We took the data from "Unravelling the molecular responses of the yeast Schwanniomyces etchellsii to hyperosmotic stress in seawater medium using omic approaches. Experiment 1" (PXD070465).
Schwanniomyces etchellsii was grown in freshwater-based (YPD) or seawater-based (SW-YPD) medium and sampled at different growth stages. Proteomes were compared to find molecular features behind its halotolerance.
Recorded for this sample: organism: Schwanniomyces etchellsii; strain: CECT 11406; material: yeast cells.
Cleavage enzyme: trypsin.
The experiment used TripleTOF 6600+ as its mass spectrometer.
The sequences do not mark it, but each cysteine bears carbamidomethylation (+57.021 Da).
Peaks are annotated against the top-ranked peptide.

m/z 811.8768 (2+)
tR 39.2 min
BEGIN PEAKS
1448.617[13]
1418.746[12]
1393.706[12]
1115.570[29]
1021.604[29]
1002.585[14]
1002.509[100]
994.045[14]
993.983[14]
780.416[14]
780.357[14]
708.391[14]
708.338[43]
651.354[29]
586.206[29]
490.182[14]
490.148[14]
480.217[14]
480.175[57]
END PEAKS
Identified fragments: b4-H2O (490.148) | y5 (651.354) | y8 (1002.509) | y9 (1115.570) | y11 (1393.706) | b12 (1448.617)
Plausible peptides:
1. NDDYLFFGDLFTR 0.90
Modifications: none | Mass error: -1.4 ppm | Matched intensity: 41% | Cleavages seen: 5 of 12 | Stretches of unproven order: N1-D2, D3-Y4, F6-G8, D9-T12